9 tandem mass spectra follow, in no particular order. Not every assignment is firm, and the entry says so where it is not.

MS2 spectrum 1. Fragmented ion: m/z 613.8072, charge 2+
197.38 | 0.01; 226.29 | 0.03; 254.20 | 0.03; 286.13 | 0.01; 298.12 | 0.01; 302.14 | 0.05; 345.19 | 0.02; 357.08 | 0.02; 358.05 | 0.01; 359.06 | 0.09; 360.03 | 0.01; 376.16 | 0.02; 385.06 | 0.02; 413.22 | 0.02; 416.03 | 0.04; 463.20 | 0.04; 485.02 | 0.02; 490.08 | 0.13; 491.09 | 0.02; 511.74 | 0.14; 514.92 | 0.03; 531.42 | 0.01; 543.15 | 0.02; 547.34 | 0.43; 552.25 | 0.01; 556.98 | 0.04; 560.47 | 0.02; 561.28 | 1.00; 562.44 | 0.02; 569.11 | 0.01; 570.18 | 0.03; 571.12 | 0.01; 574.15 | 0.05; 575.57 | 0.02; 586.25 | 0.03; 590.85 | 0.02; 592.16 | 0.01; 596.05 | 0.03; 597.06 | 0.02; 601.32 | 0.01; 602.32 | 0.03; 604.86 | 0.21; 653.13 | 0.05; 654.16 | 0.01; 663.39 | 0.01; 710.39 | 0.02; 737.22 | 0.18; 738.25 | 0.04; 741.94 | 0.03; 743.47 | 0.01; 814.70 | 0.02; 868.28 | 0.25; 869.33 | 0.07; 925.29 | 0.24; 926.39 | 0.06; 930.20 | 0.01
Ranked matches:
#1 [TMT6plex]-SAWYMGPVS [0.98]
Theoretical neutral mass: 1225.6004 Da
Bond coverage: 4 of 8
Protein match: Crk-like protein (CRKL, P46109)
Location: 12-20
Taxon: Homo sapiens
Peaks accounted for: y3 = 302.14, y4 = 359.06, y5 = 490.08, y5 isotope = 491.09, b3 = 574.15, prec-H2O^2+ = 604.86, y6 = 653.13, y6 isotope = 654.16, b4 = 737.22, b4 isotope = 738.25, b5 = 868.28, b5 isotope = 869.33, b6 = 925.29, b6 isotope = 926.39

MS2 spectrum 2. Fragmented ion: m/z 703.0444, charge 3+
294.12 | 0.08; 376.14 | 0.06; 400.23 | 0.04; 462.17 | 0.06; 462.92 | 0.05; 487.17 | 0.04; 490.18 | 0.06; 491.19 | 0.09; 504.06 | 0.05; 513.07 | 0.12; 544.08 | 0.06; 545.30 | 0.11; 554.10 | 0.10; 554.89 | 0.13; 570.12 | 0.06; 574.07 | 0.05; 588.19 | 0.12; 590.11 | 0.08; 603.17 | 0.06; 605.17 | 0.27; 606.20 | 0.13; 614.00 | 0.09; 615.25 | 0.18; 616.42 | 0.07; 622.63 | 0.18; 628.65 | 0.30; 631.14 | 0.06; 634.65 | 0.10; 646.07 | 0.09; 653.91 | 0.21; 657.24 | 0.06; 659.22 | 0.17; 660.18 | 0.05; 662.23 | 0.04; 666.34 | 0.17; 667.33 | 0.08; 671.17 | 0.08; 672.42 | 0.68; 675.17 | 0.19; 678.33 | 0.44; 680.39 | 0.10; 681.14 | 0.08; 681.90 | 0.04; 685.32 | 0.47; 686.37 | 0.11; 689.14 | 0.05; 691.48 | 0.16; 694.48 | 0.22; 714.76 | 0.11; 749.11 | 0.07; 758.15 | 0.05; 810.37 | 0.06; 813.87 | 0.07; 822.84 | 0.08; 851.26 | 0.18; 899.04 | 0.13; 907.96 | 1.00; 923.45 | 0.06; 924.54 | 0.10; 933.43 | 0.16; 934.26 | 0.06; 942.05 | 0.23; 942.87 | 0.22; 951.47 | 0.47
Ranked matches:
#1 [TMT6plex]-AVSPLLLTTTNSSEGLSMG [0.80]
Peaks accounted for: y3 = 294.12, b2 = 400.23, b3 = 487.17, b10^2+ = 614.00, y7 = 680.39, b12^2+ = 714.76, b13^2+ = 758.15, b15^2+ = 851.26, b16^2+ = 907.96, b17-H2O^2+ = 942.05, b17^2+ = 951.47

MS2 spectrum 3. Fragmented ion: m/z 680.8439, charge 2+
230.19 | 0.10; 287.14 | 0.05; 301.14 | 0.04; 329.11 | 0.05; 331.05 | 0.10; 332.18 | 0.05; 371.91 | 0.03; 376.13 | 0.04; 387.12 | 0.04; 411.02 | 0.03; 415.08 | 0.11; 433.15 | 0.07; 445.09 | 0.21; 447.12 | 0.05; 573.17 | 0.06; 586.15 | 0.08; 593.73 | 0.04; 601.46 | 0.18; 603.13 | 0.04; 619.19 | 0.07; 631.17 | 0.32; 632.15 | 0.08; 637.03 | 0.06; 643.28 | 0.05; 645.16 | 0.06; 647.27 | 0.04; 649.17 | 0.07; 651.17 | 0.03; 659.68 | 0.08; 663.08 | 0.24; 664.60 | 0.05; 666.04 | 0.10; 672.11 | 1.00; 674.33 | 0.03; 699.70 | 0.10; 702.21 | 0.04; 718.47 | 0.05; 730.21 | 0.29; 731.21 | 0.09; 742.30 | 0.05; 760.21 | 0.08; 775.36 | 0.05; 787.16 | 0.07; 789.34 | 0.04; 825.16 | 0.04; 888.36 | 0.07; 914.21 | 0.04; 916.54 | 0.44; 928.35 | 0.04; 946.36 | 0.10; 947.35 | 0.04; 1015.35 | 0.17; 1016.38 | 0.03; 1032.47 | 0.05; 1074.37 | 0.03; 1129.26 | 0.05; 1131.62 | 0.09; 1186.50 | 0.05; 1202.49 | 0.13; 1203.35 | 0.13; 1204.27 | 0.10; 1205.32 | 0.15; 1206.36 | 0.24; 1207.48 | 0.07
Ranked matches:
#1 [TMT6plex]-GQWEGEVNGR [0.99]
Theoretical neutral mass: 1359.6734 Da
Bond coverage: 8 of 9
Protein match: Crk-like protein (CRKL, P46109)
Location: 273-282
Taxon: Homo sapiens
Peaks accounted for: b1 = 287.14, y3-NH3 = 329.11, a2 = 387.12, b2 = 415.08, y4 = 445.09, a3 = 573.17, y6 = 631.17, y6 isotope = 632.15, prec-H2O^2+ = 672.11, a4 = 702.21, b4 = 730.21, b4 isotope = 731.21, y7-H2O = 742.30, y7 = 760.21, b5 = 787.16, y8-H2O = 928.35, y8 = 946.36, y8 isotope = 947.35, b7 = 1015.35, b7 isotope = 1016.38, y9 = 1074.37, b9 = 1186.50

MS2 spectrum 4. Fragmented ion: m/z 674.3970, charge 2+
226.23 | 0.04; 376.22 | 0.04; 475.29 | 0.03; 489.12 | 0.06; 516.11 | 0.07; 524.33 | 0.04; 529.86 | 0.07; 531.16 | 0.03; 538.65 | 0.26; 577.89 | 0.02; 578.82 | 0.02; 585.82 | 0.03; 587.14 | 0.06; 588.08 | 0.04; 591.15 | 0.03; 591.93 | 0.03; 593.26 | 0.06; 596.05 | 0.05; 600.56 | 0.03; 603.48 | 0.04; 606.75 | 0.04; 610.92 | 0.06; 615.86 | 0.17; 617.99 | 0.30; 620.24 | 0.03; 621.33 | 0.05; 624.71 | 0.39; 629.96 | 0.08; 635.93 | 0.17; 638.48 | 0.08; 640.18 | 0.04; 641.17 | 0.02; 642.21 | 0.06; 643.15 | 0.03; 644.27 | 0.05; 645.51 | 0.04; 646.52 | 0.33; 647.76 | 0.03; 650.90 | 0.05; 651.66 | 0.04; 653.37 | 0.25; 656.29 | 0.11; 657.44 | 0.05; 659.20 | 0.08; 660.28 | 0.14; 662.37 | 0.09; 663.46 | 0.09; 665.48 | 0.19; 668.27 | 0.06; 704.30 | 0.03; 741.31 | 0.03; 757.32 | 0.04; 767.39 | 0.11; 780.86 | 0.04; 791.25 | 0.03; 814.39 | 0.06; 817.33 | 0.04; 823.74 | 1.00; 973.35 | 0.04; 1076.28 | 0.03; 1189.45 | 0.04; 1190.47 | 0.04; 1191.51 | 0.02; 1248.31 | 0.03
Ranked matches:
#1 [TMT6plex]-GMILLSELSR [0.45]
Peaks accounted for: b4 = 644.27, prec-H2O^2+ = 665.48, y6 = 704.30

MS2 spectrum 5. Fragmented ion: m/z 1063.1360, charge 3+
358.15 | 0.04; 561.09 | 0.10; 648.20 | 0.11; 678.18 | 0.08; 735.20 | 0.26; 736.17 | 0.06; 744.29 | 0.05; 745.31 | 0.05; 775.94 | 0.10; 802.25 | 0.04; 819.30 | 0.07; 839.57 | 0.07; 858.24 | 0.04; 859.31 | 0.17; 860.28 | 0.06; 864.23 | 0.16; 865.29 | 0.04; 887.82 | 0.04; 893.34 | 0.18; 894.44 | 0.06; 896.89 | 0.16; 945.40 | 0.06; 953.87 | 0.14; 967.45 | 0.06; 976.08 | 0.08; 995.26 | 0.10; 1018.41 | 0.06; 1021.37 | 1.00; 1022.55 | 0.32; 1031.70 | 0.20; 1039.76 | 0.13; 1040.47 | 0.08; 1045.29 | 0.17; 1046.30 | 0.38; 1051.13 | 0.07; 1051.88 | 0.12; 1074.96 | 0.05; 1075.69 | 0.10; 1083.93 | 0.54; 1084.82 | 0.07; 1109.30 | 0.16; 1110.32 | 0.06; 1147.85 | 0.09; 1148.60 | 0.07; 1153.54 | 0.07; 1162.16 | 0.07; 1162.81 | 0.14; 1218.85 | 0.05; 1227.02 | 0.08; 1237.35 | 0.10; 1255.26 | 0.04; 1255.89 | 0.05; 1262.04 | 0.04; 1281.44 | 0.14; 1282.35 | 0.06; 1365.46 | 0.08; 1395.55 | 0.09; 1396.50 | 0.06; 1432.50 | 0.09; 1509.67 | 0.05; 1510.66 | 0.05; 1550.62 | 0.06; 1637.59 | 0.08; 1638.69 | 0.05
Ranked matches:
#1 [TMT6plex]-QSSYSQ[Ammonia-loss]QPYNNQGQQQNMESSGSQGGR [0.45]
#2 [TMT6plex]-Q[Ammonia-loss]SSYSQQPYNNQGQQQNMESSGSQGGR [0.15]
#3 [TMT6plex]-QSSYSQQ[Ammonia-loss]PYNNQGQQQNMESSGSQGGR [0.10]
Positional isomers that this scan does not fully resolve.
Peaks accounted for for the leading candidate: b1 = 358.15, y6 = 561.09, y7 = 648.20, b4-NH3 = 678.18, y8 = 735.20, y8 isotope = 736.17, y15^2+ = 775.94, y9 = 864.23, y17-H2O^2+ = 887.82, b6 = 893.34, b6 isotope = 894.44, y17^2+ = 896.89, y18^2+ = 953.87, y10 = 995.26, b7 = 1021.37, b7 isotope = 1022.55, b16^2+ = 1039.76, y20-H2O^2+ = 1074.96, y20^2+ = 1083.93, y11 = 1109.30, y11 isotope = 1110.32, y21^2+ = 1147.85, b18-H2O^2+ = 1153.54, b18^2+ = 1162.81, b19^2+ = 1227.02, y12 = 1237.35, b9 = 1281.44, b9 isotope = 1282.35, y13 = 1365.46, b10 = 1395.55, b10 isotope = 1396.50, b11 = 1509.67, b11 isotope = 1510.66, y15 = 1550.62, b12 = 1637.59, b12 isotope = 1638.69

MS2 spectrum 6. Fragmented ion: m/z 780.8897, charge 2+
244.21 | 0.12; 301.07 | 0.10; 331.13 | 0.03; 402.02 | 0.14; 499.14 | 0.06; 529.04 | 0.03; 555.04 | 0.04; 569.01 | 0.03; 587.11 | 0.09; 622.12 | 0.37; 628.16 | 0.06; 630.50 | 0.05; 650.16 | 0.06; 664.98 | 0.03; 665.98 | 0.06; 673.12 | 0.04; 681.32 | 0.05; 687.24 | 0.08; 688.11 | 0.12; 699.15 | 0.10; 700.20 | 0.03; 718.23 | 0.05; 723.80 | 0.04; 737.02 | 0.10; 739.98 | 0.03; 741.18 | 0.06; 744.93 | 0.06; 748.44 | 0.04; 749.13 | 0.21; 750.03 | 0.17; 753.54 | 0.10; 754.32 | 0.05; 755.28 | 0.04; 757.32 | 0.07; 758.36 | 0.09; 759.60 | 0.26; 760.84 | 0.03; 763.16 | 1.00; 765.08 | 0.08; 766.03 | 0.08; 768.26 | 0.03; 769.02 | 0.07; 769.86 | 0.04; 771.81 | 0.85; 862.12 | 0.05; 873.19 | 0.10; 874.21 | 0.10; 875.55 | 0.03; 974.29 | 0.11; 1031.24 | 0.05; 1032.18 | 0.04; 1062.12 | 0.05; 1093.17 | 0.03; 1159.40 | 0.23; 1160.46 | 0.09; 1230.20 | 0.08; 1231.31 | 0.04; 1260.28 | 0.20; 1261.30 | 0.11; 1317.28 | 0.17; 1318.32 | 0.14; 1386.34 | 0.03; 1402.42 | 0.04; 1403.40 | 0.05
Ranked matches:
#1 [TMT6plex]-TPAEASSTGQTGPQ [0.99]
Theoretical neutral mass: 1559.7630 Da
Bond coverage: 9 of 13
Protein match: Small ribosomal subunit protein mS40 (MRPS18B, Q9Y676)
Location: 242-255
Taxon: Homo sapiens
Peaks accounted for: y3 = 301.07, b1 = 331.13, y4 = 402.02, b3 = 499.14, y6-H2O = 569.01, y6 = 587.11, b4 = 628.16, b5-H2O = 681.32, y7 = 688.11, b5 = 699.15, b5 isotope = 700.20, a6 = 758.36, b6-H2O = 768.26, prec-H2O^2+ = 771.81, y9 = 862.12, b7 = 873.19, b8 = 974.29, b9 = 1031.24, b9 isotope = 1032.18, b10 = 1159.40, b10 isotope = 1160.46

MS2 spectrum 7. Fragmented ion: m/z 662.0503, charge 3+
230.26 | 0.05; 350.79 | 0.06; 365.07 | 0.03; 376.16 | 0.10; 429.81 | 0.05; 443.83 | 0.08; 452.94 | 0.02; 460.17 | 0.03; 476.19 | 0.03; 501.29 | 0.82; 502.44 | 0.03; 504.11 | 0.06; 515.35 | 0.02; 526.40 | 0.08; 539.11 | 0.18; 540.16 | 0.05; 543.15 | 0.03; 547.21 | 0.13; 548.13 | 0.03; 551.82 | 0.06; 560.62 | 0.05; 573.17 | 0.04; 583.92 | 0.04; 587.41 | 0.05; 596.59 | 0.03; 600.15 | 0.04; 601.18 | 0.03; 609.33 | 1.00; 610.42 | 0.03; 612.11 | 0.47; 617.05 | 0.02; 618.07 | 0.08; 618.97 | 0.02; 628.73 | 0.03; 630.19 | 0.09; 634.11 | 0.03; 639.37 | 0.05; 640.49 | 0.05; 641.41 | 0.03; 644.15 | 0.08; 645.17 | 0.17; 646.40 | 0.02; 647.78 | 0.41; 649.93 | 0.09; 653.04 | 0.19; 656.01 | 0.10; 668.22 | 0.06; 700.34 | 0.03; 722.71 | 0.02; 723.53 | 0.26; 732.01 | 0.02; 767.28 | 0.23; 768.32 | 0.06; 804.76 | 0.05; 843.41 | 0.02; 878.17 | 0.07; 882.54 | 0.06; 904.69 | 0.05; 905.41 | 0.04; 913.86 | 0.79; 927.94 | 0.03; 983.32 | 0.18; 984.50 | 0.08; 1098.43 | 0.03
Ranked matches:
#1 [TMT6plex]-K[TMT6plex]LWDTDVEYK[TMT6plex] [0.99]
Theoretical neutral mass: 1983.1286 Da
Bond coverage: 9 of 9
Protein match: Transducin beta-like protein 2 (TBL2, Q9Y4P3)
Location: 304-313
Taxon: Homo sapiens
Peaks accounted for: y1 = 376.16, b3^2+ = 443.83, b4^2+ = 501.29, y2 = 539.11, y2 isotope = 540.16, b5^2+ = 551.82, b1 = 587.41, b6^2+ = 609.33, b7-H2O^2+ = 649.93, prec-H2O^3+ = 656.01, y3 = 668.22, b2 = 700.34, b8^2+ = 723.53, y4 = 767.28, y4 isotope = 768.32, b9^2+ = 804.76, y6 = 983.32, y7 = 1098.43

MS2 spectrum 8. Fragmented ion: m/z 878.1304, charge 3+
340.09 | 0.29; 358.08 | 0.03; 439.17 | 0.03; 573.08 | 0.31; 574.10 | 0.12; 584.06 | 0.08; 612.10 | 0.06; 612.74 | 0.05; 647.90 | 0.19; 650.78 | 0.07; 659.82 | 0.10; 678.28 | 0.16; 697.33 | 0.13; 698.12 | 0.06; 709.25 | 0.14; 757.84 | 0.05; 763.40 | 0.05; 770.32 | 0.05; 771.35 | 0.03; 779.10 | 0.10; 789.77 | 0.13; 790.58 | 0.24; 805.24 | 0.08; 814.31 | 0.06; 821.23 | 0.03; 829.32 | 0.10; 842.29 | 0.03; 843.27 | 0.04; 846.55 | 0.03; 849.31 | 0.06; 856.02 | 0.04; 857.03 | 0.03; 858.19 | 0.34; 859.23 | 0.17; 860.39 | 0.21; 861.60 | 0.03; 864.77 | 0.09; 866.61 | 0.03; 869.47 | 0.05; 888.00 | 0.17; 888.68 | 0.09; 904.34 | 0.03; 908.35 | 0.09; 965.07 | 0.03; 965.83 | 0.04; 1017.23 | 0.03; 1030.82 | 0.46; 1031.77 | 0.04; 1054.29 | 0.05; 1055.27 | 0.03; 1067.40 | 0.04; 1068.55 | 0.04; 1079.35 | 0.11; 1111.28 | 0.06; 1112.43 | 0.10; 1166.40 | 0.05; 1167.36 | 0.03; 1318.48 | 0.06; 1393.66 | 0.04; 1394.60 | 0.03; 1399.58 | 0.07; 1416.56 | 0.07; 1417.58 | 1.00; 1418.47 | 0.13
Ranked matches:
#1 [TMT6plex]-AVQGGGATPVVGAVQGPVPGMPPMTQ [0.90]
Theoretical neutral mass: 2631.3716 Da
Bond coverage: 8 of 25
Protein match: U1 small nuclear ribonucleoprotein A (SNRPA, P09012)
Location: 124-149
Taxon: Homo sapiens
Peaks accounted for: y5 = 573.08, y5 isotope = 574.10, b13^2+ = 647.90, b14^2+ = 697.33, b7 = 770.32, b7 isotope = 771.35, b16^2+ = 789.77, b17-H2O^2+ = 829.32, y8 = 858.19, y8 isotope = 859.23, b18^2+ = 888.00, b20^2+ = 965.07, b21^2+ = 1030.82, b22^2+ = 1079.35, b14 = 1393.66, b14 isotope = 1394.60

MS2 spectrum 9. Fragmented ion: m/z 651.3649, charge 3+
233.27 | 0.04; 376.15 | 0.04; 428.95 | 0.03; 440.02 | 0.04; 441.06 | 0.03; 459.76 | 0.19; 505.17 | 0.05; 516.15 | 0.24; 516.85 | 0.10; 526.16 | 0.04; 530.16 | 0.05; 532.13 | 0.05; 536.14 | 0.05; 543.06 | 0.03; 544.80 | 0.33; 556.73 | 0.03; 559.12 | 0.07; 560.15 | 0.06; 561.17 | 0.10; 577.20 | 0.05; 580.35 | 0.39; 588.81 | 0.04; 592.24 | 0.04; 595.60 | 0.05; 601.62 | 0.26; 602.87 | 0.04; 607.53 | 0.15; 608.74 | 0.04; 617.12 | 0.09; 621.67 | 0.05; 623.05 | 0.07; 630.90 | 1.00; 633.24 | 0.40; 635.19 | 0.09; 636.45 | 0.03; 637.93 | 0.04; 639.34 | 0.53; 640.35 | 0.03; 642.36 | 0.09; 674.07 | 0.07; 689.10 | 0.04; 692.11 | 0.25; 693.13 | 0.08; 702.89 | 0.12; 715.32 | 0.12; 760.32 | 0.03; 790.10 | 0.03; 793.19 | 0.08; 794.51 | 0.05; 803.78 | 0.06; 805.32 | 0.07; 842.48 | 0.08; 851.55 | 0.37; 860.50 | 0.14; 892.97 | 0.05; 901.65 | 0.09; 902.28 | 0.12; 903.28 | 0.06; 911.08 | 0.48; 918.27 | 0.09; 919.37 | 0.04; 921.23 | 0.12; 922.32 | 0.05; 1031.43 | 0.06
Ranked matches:
#1 [TMT6plex]-SFLLDILGATGSDSLTL [0.90]
Theoretical neutral mass: 1951.0717 Da
Bond coverage: 13 of 16
Protein match: ATP-dependent RNA helicase DDX3Y (DDX3Y, O15523)
Location: 427-443
Taxon: Homo sapiens
Peaks accounted for: b6^2+ = 459.76, b7^2+ = 516.15, y5-H2O = 530.16, b8^2+ = 544.80, b3-H2O = 559.12, b3 = 577.20, b9^2+ = 580.35, y6-H2O = 617.12, b10^2+ = 630.90, y6 = 635.19, y7 = 692.11, y7 isotope = 693.13, b12^2+ = 702.89, b13^2+ = 760.32, y8 = 793.19, b14^2+ = 803.78, b5 = 805.32, b15-H2O^2+ = 851.55, b15^2+ = 860.50, b16-H2O^2+ or b16-NH3^2+ = 902.28, b16^2+ = 911.08, b6 = 918.27, b6 isotope = 919.37, y10 = 921.23, y10 isotope = 922.32, b7 = 1031.43

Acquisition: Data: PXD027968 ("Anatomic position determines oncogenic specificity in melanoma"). The origin of the sample is Homo sapiens. Sample details: strain: WM3918; material: melanoma cells; genotype: CRKL overexpression; extract: anti-V5 immunoprecipitation; multiplexed groups: V5-tagged CRKL bait (6 replicates) and untagged CRKL control (5 replicates). The protease used was trypsin. MS/MS on Orbitrap Fusion Lumos, fragmentation by CID. Fragment m/z values are accurate only to about 0.5.